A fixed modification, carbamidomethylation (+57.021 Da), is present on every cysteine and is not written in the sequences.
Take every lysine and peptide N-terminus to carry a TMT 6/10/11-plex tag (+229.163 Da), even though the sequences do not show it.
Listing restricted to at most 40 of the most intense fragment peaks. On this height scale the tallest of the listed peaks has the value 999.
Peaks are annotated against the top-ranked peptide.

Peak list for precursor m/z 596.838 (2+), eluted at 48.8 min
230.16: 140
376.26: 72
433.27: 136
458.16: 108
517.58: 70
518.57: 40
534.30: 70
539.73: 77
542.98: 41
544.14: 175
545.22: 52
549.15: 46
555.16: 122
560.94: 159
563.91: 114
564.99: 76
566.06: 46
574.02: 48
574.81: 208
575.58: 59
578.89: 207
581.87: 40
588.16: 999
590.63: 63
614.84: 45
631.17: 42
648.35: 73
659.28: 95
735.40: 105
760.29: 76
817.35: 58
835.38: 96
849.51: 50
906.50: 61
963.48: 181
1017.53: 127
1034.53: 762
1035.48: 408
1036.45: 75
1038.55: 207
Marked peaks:
376.26: y1+
433.27: y2+
534.30: y3+
648.35: y4+
735.40: y5+
849.51: y6+
906.50: y7+
458.16: b3+
545.22: b4+
659.28: b5+
760.29: b6+
817.35: b7+
588.16: p-H2O++
Top candidate: GGNSNTGK
Confidence: secure, 99%
Modifications: only the fixed ones
Formula: C43[13C]8H87N13[15N]2O17
Calculated monoisotopic mass: 1191.6613 Da
Explained intensity: 35%
Cleavages seen: 7 of 7
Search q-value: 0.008
Source protein: Cochlin (Coch, A0ABK0LJ20)
Protein positions: 264-271
Observed mass: 1191.661 Da
Order not fixed by the main ion series: none

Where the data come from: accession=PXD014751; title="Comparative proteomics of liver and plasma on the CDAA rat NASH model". Sample: Rattus norvegicus. For digestion, trypsin was used. Fragmentation by CID; spectra measured on Orbitrap Fusion Lumos. Fragment m/z values are accurate only to about 0.5.